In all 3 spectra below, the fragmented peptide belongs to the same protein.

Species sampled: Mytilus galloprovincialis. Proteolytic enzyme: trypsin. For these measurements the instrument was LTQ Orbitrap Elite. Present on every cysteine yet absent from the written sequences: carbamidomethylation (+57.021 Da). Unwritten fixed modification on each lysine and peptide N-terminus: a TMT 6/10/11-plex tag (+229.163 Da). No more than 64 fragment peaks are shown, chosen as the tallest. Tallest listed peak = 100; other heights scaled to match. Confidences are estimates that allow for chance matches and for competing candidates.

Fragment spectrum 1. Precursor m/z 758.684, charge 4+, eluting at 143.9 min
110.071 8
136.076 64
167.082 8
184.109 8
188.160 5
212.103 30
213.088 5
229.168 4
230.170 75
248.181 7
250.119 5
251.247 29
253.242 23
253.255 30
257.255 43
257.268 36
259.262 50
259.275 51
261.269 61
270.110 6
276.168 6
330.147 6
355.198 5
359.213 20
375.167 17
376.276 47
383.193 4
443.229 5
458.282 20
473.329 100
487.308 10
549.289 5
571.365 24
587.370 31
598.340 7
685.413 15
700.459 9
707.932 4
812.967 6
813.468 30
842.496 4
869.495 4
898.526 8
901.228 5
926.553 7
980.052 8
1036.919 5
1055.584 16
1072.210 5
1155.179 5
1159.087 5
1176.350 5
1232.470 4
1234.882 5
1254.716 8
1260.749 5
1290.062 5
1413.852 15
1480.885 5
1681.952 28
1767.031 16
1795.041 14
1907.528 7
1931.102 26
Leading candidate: EVLNQIEKPDGLYPNYLNPK
Estimated probability: 0.99
Identified fragments: 136.076 (imm Y); 230.170 (tag ion); 270.110 (int. PDG); 359.213 (b1); 375.167 (int. YPN); 376.276 (y1); 383.193 (int. PDGL); 458.282 (b2); 473.329 (y2); 571.365 (b3); 587.370 (y3); 685.413 (b4); 700.459 (y4); 812.967 (b10++); 813.468 (b5); 926.553 (b6); 980.052 (y13-H2O++); 1681.952 (b11); 1795.041 (b12)

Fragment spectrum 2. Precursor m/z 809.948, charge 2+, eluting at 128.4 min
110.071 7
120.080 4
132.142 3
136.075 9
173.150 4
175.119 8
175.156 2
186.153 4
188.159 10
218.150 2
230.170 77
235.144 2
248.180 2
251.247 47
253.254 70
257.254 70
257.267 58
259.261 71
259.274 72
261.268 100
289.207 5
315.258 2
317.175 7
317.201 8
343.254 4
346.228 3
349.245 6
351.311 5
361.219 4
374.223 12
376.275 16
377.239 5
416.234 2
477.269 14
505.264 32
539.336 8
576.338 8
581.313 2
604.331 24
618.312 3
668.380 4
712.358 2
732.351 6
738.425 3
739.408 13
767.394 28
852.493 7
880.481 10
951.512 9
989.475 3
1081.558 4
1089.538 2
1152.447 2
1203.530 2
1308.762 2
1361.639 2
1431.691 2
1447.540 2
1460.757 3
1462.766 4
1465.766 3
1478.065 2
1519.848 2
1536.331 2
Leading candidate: SGMVYLAEYK
Estimated probability: 0.99
Identified fragments: 136.075 (imm Y); 230.170 (tag ion); 289.207 (a1); 317.201 (b1); 346.228 (a2); 374.223 (b2); 376.275 (y1); 477.269 (a3); 505.264 (b3); 539.336 (y2); 576.338 (a4); 604.331 (b4); 668.380 (y3); 739.408 (y4); 767.394 (b5); 852.493 (y5); 880.481 (b6); 951.512 (b7)

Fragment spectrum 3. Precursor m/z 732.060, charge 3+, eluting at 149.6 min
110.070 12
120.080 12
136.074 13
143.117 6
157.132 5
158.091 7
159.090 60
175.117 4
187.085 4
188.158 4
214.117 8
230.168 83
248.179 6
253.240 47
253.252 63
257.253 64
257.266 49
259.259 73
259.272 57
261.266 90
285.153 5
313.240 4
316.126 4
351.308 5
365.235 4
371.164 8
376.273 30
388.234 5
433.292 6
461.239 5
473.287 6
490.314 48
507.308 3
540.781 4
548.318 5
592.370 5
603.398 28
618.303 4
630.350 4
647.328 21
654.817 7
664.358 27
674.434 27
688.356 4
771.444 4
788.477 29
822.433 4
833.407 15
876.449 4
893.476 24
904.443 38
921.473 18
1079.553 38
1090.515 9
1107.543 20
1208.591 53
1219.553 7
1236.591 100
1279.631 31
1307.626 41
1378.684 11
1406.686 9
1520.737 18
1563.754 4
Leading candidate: YRDWAWEAVNALNK
Estimated probability: 0.99
Identified fragments: 136.074 (imm Y); 159.090 (imm W); 214.117 (int. VN); 230.168 (tag ion); 285.153 (int. AVN); 316.126 (int. WE); 365.235 (a1); 376.273 (y1); 461.239 (b5++); 473.287 (y2-NH3); 490.314 (y2); 603.398 (y3); 647.328 (b3-NH3); 664.358 (b3); 674.434 (y4); 771.444 (y5-NH3); 788.477 (y5); 833.407 (b4-NH3); 893.476 (a5); 904.443 (b5-NH3); 921.473 (b5); 1079.553 (a6); 1090.515 (b6-NH3); 1107.543 (b6); 1208.591 (a7); 1219.553 (b7-NH3); 1236.591 (b7); 1279.631 (a8); 1307.626 (b8); 1406.686 (b9); 1520.737 (b10)

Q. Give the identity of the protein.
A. alpha-1,2-Mannosidase (MGAL_10B067282, A0A8B6CP29).

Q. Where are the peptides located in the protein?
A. EVLNQIEKPDGLYPNYLNPK (496-515), SGMVYLAEYK (572-581), YRDWAWEAVNALNK (680-693).

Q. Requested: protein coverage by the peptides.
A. 44 of 767 residues (6%).